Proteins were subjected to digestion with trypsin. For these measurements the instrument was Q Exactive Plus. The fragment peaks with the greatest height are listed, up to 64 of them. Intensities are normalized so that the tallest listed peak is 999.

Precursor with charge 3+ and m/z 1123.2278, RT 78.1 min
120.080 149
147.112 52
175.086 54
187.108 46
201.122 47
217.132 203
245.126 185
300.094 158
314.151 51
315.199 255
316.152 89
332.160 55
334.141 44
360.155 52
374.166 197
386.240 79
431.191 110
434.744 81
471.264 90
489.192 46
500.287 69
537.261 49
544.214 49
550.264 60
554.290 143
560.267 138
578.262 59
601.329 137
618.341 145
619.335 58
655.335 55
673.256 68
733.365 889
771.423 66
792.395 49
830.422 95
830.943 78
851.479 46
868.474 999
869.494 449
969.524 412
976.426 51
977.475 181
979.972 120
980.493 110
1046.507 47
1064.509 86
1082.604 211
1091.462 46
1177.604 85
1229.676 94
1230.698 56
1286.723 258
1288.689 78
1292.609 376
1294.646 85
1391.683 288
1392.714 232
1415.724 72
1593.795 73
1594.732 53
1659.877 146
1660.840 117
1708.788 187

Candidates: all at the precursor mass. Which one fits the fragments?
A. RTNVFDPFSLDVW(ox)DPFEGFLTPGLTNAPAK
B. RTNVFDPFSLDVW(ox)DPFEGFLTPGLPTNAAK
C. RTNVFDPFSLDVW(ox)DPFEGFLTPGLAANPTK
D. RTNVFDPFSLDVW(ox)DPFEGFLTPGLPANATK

A: RTNVFDPFSLDVW(ox)DPFEGFLTPGLTNAPAK. The b and y ion matches total 24 for A, 21 for B, 21 for C and 21 for D.

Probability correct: 90%
Annotated peaks: 868.474 y9+, 733.365 b6+, 969.524 y10+, 1292.609 b11+, 1391.683 b12+, 1286.723 y13+, 315.199 y3+, 1082.604 y11+, 217.132 PF-CO internal, 374.166 PFE internal, 1708.788 b14+, 245.126 PF internal, 977.475 b8+, 120.080 immonium F, 1659.877 y16+, 618.341 b5+, 554.290 PGLTNA internal, 560.267 PFSLD internal, 601.329 y6+, 979.972 y18-H2O++, 980.493 y18-NH3++, 431.191 PFEG internal, 830.422 b7+, 1229.676 y12+, 471.264 b4+, 1064.509 b9+, 1177.604 b10+, 434.744 y9++, 386.240 y4+, 1593.795 b13+, 1415.724 y14+, 500.287 y5+, 771.423 y8+, 578.262 PFEGF internal, 332.160 PFS internal, 147.112 y1+, 360.155 FDP internal, 314.151 PFS-H2O internal, 1046.507 b9-H2O+, 201.122 y2-NH3+, 489.192 DPFE internal, 851.479 y9-NH3+, 334.141 FEG internal